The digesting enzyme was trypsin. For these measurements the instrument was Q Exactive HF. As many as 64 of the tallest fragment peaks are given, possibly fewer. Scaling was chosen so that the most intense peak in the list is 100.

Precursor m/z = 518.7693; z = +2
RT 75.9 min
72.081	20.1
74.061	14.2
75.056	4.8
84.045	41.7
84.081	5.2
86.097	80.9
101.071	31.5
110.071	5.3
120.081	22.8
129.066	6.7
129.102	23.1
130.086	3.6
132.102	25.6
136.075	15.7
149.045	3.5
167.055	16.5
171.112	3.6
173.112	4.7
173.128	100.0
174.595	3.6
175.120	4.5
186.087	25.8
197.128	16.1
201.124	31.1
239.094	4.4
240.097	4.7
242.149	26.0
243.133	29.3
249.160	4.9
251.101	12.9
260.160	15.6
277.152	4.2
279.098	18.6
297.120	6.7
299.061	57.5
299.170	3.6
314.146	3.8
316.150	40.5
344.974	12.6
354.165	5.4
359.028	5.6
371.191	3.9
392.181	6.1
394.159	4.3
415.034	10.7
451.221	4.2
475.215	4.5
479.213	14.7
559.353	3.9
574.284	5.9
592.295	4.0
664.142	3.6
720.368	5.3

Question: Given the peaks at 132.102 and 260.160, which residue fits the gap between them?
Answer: The observed gap, 128.058, agrees with the residue mass of glutamine (Q), 128.059.

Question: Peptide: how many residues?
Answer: Peptide length = 9 residues.

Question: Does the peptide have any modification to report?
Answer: Nope.

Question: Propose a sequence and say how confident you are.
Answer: TVDYLGQQL
Reliability: 99%
Alternative assignments: none

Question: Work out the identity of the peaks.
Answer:
  72.081 imm. V
  74.061 a1
  84.045 imm. Q-NH3
  86.097 imm. L/I
  101.071 imm. Q
  132.102 y1
  136.075 imm. Y
  171.112 internal-LG
  173.128 a2
  186.087 internal-GQ
  201.124 b2
  242.149 y2-H2O
  243.133 y2-NH3
  249.160 internal-YL-CO
  251.101 internal-DY-CO
  260.160 y2
  277.152 internal-YL
  279.098 internal-DY
  299.170 internal-LGQ
  314.146 internal-GQQ
  316.150 b3
  371.191 y3-NH3
  392.181 internal-DYL
  451.221 a4
  479.213 b4
  574.284 b5-H2O
  592.295 b5

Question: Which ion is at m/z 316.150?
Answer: At m/z 316.150 the ion is b3, which denotes the first 3 residues (TVD), charge 1+.

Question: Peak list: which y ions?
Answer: y1 and y2.